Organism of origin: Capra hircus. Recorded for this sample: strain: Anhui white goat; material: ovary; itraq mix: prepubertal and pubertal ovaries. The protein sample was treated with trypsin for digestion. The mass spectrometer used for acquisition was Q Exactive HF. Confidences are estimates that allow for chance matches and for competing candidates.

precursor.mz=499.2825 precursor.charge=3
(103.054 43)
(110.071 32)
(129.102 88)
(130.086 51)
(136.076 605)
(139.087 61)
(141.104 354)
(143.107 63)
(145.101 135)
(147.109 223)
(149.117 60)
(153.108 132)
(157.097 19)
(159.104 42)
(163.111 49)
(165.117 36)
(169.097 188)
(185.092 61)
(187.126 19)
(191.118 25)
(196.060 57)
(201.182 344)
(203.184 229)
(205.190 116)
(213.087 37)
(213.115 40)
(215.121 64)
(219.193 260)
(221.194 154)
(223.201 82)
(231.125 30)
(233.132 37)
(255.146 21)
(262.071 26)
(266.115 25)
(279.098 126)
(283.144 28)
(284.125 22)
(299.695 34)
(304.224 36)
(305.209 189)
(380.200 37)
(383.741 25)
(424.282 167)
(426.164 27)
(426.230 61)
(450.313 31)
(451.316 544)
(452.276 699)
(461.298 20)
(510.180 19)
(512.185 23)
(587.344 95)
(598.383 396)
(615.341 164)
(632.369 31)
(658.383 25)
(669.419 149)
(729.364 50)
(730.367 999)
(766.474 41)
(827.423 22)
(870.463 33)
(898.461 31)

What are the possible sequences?
(itraq8)-FYDPAFK(itraq8)
Conf.: 0.99

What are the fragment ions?
- 451.316: y1
- 598.383: y2
- 299.695: y2++
- 669.419: y3
- 766.474: y4
- 383.741: y4++
- 452.276: b1
- 615.341: b2
- 730.367: b3
- 827.423: b4
- 898.461: b5
- 424.282: a1
- 587.344: a2
- 870.463: a5
- 169.097: PA internal
- 185.092: DP-CO internal
- 213.087: DP internal
- 279.098: YD internal
- 136.076: Imm-Y
- 305.209: intact tag

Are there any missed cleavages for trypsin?
It has none.

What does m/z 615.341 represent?
That peak, m/z 615.341, is b2: the first 2 residues (FY), charge 1+.

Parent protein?
Glutamate carboxypeptidase 2 (FOLH1, A0A452EHA5), residues 565 to 571.

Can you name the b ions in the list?
b1, b2, b3, b4 and b5.